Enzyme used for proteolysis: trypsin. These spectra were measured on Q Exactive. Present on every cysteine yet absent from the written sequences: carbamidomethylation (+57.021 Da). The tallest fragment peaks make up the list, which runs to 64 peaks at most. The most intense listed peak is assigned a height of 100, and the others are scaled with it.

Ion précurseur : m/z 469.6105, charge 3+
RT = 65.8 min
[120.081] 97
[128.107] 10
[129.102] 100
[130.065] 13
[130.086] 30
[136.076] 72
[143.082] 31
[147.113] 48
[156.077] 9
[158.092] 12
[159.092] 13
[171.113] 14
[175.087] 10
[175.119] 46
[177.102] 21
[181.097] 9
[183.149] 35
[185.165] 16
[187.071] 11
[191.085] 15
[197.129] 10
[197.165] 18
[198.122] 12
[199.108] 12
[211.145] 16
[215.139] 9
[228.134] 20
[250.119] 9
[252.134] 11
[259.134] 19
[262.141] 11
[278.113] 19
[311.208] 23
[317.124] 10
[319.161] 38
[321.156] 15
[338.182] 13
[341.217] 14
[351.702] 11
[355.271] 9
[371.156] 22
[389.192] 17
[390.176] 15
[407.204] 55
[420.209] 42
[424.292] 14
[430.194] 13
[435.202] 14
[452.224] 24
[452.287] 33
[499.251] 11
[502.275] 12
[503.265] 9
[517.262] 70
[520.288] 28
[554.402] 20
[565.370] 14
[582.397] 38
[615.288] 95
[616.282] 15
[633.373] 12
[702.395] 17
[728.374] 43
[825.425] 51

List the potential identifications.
{"KIINIPLYNYR": 0.99}

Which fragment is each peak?
y1 175.119 | y2 338.182 | y3 452.224 | y4 615.288 | y5 728.374 | y6 825.425 | b3 355.271 | b5 582.397 | y1-NH3 158.092 | y2-NH3 321.156 | y3-NH3 435.202 | b4-NH3 452.287 | b5-NH3 565.370 | a5 554.402 | int. IIN 341.217 | Imm-Y 136.076

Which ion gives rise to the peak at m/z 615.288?
The peak at m/z 615.288 is assigned to y4, which represents the last 4 residues (YNYR), charge 1+.

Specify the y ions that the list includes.
y1, y2, y3, y4, y5 and y6.

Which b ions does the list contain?
b3 and b5.